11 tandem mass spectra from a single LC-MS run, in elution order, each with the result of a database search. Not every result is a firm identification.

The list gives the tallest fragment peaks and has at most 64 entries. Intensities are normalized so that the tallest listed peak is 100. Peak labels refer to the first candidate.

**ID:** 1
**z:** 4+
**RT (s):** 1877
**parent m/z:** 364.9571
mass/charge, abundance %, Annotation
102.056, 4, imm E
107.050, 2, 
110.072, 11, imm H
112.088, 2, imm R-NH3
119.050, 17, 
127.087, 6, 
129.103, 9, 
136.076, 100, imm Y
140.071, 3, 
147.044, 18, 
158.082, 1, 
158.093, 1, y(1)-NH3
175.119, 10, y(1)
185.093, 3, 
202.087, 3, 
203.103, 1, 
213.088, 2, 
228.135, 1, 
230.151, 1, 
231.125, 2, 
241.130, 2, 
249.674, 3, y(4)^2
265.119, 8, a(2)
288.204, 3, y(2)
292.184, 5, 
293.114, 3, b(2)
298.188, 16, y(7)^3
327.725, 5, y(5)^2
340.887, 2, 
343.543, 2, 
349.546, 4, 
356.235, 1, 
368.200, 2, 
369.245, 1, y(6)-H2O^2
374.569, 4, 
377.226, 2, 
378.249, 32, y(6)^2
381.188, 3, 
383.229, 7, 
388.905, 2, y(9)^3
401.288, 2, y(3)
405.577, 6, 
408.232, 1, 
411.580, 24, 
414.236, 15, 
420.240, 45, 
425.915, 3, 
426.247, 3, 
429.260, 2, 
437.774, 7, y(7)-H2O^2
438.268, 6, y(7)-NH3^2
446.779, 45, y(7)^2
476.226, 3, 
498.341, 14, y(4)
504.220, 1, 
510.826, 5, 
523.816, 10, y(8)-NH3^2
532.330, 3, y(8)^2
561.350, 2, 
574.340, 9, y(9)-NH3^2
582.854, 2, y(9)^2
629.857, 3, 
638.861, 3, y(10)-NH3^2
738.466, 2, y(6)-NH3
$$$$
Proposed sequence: YETK(carb)HTRPLIR
Confidence: moderate
Competing matches: none in contention

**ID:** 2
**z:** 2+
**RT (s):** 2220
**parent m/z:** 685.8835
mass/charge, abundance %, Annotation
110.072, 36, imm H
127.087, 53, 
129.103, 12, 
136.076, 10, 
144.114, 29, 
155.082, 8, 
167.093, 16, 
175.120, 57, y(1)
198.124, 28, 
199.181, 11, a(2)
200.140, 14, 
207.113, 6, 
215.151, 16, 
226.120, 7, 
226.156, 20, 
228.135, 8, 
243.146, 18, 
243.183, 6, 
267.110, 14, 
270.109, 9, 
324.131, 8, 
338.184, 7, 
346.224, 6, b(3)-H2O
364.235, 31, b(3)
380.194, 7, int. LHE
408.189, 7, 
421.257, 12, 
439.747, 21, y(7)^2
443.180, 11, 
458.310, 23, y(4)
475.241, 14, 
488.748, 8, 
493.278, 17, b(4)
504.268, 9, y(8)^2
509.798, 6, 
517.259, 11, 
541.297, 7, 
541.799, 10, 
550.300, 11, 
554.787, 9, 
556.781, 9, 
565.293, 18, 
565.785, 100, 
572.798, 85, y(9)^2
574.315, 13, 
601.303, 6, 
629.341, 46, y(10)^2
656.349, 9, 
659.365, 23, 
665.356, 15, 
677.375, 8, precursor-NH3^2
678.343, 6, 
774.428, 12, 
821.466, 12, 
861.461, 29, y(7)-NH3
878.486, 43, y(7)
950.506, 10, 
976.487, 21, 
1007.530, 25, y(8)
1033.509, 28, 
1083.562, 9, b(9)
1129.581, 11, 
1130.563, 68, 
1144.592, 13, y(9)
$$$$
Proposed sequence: ILHEH(cam)PEGLIR
Confidence: weak
Competing matches: ILHEHPE(cam)GLIR (very weak)
Too few site-determining ions to place the modification firmly.

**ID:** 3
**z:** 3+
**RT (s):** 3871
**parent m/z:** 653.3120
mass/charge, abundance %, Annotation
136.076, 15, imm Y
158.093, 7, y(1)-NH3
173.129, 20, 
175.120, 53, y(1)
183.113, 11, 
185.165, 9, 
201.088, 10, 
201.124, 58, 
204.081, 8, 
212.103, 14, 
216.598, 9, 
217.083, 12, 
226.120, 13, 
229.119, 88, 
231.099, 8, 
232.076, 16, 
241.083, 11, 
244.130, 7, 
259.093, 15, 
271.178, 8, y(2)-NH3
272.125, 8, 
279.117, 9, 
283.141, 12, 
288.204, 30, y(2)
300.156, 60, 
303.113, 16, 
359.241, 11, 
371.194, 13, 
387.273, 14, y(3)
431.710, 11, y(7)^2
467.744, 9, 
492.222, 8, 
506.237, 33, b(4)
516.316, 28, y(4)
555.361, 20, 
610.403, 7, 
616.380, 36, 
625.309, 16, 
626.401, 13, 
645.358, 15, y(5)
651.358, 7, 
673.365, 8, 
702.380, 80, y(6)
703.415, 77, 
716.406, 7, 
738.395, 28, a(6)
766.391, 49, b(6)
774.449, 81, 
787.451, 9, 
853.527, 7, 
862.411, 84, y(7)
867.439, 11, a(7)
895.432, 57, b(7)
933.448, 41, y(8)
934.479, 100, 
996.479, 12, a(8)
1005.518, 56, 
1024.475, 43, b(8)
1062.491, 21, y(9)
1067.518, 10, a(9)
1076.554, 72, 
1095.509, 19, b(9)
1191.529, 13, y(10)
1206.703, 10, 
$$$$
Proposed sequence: RYGEFIEEAC(cam)GEEVLR via the M+1 peak
Confidence: very strong
Competing matches: none in contention
Mods: carbamidomethylation on C10; Calculated monoisotopic mass: 1955.9047 Da; Species: Methanococcus maripaludis; Order not fixed by the main ion series: R1-E4, F5-I6

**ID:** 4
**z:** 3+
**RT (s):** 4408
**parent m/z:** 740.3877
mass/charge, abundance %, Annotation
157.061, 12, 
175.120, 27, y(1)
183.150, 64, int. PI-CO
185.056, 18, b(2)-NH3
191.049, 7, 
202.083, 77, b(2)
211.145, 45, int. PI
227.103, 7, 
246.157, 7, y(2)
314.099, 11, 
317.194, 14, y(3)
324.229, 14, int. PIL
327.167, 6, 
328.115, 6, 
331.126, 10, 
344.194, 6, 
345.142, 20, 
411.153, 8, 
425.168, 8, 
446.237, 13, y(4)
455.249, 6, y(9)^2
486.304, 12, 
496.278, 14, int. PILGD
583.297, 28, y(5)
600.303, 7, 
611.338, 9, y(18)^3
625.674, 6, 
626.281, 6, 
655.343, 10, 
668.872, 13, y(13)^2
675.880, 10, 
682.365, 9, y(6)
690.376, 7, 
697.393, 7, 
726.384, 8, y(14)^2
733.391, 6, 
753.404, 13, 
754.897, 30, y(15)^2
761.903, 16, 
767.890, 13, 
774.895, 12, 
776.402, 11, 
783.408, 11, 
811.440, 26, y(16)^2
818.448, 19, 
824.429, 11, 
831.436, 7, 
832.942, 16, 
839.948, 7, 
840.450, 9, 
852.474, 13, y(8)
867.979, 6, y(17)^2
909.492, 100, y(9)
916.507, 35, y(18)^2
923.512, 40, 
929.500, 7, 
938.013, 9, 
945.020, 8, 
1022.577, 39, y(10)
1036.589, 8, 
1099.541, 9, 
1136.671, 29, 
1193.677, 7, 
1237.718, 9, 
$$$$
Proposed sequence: SNE(cam)PILGDGEKIGLGVHEAAR
Confidence: very weak
Competing matches: SNEPILGDGE(cam)KIGLGVHEAAR (very weak); SNEPILGDGEK(cam)IGLGVHEAAR (very weak); SNEPILGD(cam)GEKIGLGVHEAAR (very weak)
Too few site-determining ions to place the modification firmly.

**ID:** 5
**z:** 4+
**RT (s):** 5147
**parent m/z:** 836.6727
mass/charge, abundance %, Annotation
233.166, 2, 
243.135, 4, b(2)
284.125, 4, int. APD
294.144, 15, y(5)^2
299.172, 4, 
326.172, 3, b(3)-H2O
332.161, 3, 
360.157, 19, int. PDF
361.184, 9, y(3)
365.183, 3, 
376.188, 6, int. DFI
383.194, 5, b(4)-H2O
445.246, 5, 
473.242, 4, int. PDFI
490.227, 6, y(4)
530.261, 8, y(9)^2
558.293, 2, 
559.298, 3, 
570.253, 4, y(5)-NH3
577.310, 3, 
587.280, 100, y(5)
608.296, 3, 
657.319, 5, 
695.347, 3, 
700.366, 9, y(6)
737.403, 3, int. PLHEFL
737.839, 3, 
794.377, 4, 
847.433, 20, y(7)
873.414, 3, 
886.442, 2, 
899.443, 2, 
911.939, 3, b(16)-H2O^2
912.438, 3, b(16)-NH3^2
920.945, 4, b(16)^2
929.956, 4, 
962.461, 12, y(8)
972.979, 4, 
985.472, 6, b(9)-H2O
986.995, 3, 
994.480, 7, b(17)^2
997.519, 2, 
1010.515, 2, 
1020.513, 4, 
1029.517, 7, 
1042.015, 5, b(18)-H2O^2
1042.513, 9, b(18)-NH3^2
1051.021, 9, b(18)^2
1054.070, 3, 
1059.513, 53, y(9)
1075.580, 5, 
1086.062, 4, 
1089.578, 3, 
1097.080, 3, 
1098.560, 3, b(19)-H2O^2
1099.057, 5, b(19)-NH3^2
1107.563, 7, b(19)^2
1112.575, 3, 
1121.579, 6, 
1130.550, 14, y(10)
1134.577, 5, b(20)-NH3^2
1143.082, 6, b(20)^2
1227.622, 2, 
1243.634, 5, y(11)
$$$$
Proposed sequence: ELTGLGNK(carb)M(ox)HSHPLHEFLIAPDFIPEADR
Confidence: very weak
Competing matches: none in contention

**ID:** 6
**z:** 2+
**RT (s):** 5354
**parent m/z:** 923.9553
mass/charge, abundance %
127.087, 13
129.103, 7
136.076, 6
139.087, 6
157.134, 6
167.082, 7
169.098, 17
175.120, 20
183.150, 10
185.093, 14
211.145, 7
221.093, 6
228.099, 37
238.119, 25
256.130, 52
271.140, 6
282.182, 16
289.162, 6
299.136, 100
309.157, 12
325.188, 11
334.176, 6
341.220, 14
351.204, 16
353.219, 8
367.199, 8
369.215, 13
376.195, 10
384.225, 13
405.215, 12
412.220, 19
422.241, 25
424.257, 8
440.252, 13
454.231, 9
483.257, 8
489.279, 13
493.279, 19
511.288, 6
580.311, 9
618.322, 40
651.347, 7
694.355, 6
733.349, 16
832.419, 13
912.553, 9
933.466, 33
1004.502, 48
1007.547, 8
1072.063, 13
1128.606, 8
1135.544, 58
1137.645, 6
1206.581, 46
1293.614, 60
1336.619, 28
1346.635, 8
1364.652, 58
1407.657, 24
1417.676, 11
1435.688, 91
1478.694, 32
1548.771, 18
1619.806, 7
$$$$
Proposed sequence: unidentified

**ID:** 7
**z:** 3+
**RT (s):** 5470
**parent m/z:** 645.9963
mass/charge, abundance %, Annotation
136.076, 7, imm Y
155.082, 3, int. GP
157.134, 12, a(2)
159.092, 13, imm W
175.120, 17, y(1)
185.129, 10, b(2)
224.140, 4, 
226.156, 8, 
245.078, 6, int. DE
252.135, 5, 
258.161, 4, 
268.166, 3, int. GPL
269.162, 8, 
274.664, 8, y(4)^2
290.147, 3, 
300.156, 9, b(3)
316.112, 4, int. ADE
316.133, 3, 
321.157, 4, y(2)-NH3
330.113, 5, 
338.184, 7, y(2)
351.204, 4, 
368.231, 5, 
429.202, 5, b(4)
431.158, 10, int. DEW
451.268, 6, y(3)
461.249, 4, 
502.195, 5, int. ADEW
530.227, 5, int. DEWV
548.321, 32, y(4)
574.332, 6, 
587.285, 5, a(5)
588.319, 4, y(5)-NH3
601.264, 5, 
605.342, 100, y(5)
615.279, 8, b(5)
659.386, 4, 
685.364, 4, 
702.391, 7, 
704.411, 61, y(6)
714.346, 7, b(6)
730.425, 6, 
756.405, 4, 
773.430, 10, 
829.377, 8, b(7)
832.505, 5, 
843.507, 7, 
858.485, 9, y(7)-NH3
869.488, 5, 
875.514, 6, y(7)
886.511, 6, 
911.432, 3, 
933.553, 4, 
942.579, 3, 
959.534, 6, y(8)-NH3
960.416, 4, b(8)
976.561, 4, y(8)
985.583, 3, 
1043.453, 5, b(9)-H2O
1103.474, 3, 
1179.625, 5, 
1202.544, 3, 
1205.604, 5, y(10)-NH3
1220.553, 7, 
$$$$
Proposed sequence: LADEWVDMTK(carb)VGPLYR
Confidence: strong
Competing matches: none in contention
Mods: carbamylation on K10; Calculated monoisotopic mass: 1934.9560 Da; Order not fixed by the main ion series: L1-A2

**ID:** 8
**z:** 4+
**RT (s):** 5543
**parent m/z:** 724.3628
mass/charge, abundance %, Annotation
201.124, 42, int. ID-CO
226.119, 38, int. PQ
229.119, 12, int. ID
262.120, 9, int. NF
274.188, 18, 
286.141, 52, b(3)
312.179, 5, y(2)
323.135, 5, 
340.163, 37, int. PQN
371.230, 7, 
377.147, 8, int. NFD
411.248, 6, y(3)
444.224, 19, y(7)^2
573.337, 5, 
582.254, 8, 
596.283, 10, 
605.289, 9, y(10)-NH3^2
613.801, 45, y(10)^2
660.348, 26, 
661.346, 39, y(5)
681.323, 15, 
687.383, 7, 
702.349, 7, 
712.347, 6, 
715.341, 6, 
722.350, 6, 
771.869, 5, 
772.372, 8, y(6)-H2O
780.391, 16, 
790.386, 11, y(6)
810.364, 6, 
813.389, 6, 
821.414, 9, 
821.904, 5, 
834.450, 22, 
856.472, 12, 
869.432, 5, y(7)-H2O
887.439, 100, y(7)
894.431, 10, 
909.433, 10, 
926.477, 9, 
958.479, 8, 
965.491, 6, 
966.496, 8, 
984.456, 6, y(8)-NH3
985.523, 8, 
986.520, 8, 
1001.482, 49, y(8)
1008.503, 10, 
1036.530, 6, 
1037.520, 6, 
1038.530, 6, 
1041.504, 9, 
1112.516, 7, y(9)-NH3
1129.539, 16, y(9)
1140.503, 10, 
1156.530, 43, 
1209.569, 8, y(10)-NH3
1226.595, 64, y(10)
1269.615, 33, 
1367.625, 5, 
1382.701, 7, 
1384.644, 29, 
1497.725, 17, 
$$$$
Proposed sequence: GIDIN(deam)DLTHVVNFDIPQNPESYVHR via the M+1 peak
Confidence: weak
Competing matches: GIDINDLTHVVN(deam)FDIPQNPESYVHR via the M+1 peak (weak)

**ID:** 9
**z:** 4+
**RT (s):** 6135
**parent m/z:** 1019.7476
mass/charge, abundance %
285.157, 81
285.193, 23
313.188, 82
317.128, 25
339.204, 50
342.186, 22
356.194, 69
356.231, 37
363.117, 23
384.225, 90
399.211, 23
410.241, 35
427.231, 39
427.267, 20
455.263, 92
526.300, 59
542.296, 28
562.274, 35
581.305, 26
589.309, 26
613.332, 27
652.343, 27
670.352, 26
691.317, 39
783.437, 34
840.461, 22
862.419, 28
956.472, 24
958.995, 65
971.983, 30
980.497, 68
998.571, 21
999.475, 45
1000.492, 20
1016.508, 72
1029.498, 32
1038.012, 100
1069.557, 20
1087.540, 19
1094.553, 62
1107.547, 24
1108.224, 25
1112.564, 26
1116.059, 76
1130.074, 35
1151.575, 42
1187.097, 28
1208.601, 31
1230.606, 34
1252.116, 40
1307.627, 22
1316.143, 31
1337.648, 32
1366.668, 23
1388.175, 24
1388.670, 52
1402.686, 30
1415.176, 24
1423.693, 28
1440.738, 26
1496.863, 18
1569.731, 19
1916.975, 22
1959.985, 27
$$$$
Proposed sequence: unknown

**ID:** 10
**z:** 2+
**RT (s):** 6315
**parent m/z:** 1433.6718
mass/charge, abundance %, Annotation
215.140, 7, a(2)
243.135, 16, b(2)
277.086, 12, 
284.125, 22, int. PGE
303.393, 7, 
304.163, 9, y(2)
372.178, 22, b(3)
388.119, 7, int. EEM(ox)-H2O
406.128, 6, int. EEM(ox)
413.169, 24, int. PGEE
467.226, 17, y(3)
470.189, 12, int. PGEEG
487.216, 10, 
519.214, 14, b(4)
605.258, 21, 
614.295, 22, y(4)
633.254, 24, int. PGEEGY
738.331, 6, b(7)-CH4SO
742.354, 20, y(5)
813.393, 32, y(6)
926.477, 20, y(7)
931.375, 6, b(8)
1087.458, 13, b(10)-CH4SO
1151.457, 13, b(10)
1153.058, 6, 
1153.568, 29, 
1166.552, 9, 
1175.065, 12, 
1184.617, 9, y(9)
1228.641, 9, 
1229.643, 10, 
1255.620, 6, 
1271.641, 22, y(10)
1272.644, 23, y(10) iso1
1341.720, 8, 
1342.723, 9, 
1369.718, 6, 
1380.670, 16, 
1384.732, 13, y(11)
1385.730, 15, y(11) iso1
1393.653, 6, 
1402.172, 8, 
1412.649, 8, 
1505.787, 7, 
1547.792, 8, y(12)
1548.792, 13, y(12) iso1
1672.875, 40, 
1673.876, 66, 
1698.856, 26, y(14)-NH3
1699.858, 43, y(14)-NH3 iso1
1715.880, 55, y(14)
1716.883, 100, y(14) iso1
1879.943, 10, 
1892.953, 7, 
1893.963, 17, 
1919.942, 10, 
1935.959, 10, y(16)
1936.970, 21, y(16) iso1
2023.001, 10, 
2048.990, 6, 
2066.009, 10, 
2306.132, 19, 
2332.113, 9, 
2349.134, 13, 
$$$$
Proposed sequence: LEEM(ox)PGEEGYPAYLSSK(carb)LAQFYER
Confidence: strong
Competing matches: none in contention
Mods: oxidation on M4 and carbamylation on K17; Calculated monoisotopic mass: 2865.3167 Da; Species: Methanococcus maripaludis; Order not fixed by the main ion series: L1-E2, P5-E8, G9-Y10, P11-A12, S16-K17, E23-R24

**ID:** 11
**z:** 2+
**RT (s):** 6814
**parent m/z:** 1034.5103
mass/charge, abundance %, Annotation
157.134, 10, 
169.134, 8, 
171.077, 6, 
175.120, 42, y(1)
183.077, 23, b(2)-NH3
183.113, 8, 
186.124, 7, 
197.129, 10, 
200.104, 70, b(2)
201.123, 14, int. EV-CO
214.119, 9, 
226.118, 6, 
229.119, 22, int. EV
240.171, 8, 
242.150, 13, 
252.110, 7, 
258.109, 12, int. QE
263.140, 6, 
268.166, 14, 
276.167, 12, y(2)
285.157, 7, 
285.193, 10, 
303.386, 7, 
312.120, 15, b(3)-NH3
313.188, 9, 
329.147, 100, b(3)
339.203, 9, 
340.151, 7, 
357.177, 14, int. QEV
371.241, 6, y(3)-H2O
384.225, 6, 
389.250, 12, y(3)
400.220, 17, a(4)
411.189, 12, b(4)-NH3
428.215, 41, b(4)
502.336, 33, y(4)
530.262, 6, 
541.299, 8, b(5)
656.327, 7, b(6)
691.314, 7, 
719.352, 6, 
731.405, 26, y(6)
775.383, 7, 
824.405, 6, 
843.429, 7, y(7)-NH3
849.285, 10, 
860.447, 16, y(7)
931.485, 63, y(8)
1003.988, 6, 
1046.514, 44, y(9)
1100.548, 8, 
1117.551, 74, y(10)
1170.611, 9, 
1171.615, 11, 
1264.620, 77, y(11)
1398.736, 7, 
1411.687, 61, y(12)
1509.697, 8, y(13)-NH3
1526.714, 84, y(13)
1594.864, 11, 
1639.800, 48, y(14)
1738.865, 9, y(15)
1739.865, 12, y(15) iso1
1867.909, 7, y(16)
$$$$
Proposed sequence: AQEVIDFFADAENDLLTR via the M+1 peak
Confidence: very strong
Competing matches: none in contention
Mods: none; Calculated monoisotopic mass: 2065.9956 Da; Order not fixed by the main ion series: A1-Q2, N13-D14

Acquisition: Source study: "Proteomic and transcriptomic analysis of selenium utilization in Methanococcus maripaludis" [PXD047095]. organism=Methanococcus maripaludis. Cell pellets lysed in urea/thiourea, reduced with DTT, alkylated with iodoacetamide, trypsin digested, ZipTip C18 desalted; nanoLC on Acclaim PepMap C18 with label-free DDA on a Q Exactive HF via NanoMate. The sample: strain: JJ (DSM 2067); genome: CP026606; material: cells; medium: McSe medium. The protease here was trypsin. Fragment ions were generated by HCD.